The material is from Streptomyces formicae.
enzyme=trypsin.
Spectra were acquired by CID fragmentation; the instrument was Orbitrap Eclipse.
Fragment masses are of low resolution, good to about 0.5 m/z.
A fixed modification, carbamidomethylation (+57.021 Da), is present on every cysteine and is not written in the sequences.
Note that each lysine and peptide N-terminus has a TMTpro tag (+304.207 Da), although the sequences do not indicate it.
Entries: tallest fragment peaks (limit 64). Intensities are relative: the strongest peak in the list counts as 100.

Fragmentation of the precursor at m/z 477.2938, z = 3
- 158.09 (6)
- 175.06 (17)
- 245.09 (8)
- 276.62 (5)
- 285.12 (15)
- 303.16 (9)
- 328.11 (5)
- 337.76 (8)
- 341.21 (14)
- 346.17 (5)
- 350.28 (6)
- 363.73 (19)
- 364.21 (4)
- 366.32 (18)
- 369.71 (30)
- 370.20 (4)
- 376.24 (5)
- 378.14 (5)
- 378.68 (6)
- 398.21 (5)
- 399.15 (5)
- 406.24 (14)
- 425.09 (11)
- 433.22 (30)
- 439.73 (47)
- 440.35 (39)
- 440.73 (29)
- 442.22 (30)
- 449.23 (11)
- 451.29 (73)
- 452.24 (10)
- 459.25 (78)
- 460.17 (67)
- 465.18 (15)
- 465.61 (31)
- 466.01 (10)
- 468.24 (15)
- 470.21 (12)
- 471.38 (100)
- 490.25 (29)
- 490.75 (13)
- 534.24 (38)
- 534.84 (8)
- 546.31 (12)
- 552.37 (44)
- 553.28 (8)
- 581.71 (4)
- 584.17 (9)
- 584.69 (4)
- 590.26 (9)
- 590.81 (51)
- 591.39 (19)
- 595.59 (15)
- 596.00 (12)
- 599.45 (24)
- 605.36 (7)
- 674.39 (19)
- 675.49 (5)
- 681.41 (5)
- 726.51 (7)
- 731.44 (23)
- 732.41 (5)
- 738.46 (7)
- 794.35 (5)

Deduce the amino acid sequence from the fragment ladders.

Taking the precursor at m/z 477.2938 with its charge of 3+, we get a neutral mass of 1428.860 Da.

b series | from N-terminus | start H+ (1.007):
b1 376.24: +375.23 = A with the terminal +304.21
b2 433.22: +56.98 = G
b3 546.31: +113.09 = L/I
b4 674.39: +128.08 = Q
b5 731.44: +57.05 = G
Last b ion to whole peptide (MH+, less water): 680.42 = a gap, not read here

Sequence with mass gaps: AGLQG(680.42 Da). Leu and Ile weigh the same, so both are written L.

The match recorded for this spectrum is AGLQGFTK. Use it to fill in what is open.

FTK(+304.21) weighs 680.418, for the gap of 680.42.
Total: 1428.859 Da calculated, 1428.860 Da from the precursor.

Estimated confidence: 0.99
Fragment matches: y2²⁺ at 276.62; b4²⁺ at 337.76; y3²⁺ at 350.28; b5²⁺ at 366.32; b1 at 376.24; y4²⁺ at 378.68; b2 at 433.22; b6²⁺ at 439.73; y1 at 451.29; y1 isotope at 452.24; precursor-H2O³⁺ at 471.38; b7²⁺ or y6-H2O²⁺ at 490.25; b3 at 546.31; y2 at 552.37; y2 isotope at 553.28; b4 at 674.39; b4 isotope at 675.49; y3-H2O at 681.41; b5 at 731.44; b5 isotope at 732.41; y4-H2O at 738.46